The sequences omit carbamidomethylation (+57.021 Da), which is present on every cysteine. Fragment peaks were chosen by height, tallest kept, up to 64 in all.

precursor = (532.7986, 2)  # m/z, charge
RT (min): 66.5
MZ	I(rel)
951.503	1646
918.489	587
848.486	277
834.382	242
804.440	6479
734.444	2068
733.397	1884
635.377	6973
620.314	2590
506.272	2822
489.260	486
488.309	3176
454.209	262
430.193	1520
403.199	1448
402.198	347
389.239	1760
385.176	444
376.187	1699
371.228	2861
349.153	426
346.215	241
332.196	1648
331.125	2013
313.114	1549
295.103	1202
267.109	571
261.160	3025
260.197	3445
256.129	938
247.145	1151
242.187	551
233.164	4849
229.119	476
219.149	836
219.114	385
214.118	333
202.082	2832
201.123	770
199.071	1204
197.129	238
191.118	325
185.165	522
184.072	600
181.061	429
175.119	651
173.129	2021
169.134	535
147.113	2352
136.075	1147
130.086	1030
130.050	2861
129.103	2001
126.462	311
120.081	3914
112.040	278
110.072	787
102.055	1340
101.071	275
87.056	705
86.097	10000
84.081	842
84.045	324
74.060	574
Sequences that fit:
#1 IFALNPFSR (0.99)
Elemental formula: C51H77N13O12
Matched intensity: 39%
Bonds covered: 6 of 8
From protein: Vacuolar protein 14 C-terminal Fig4-binding domain-containing protein (SMACR_08299, A0A8S8ZPG1)
Measured neutral mass: 1063.583 Da
Order not shown by the fragments: P6-S8
Peak assignments: 86.097 imm L/I, 87.056 imm N, 120.081 imm F, 175.119 y1, 233.164 a2, 261.160 b2, 332.196 b3, 506.272 y4, 620.314 y5, 733.397 y6, 804.440 y7, 951.503 y8

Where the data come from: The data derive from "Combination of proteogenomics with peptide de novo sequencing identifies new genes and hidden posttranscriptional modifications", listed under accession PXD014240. The material is from Sordaria macrospora. Experimental condition: strain: R19027 (wild type); genotype: wild type; genome: PRJNA391581; material: mycelium; time: 7 days; medium: BMM liquid medium; method: trypsin digestion, pH 8. The digesting enzyme was trypsin.